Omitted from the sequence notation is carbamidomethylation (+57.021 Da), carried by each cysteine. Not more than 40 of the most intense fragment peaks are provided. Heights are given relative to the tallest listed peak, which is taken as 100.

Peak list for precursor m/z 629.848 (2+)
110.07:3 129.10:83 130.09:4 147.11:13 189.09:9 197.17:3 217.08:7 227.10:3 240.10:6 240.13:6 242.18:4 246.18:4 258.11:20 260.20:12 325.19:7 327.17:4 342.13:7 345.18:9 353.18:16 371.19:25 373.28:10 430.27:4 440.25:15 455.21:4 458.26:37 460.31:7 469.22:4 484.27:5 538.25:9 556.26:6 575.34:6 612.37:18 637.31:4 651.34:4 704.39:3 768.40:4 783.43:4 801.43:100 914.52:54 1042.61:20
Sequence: SEKLPEDLTVK
Match probability: 0.99
Alternative assignments: none
Modified residues: none
Formula: C55H95N13O20
Theoretical neutral mass: 1257.6816 Da
Bonds covered: 8 of 10
Observed mass: 1257.681 Da
Fragment annotation: y1 (147.11) | y2 (246.18) | y4 (460.31) | y5 (575.34) | y6 (704.39) | y7 (801.43) | y8 (914.52) | y9 (1042.61) | b2 (217.08) | b3 (345.18) | b4 (458.26) | y1-H2O (129.10) | y1-NH3 (130.09) | y7-H2O (783.43) | b3-H2O (327.17) | b4-H2O (440.25) | a2 (189.09) | a4 (430.27) | internal-PE (227.10) | internal-KL (242.18) | internal-PED (342.13) | internal-LPED (455.21) | internal-PEDLT (556.26)

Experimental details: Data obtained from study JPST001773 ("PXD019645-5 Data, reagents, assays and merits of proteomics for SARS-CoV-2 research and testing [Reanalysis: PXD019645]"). Proteins were digested with trypsin. Instrument = Orbitrap Fusion Lumos.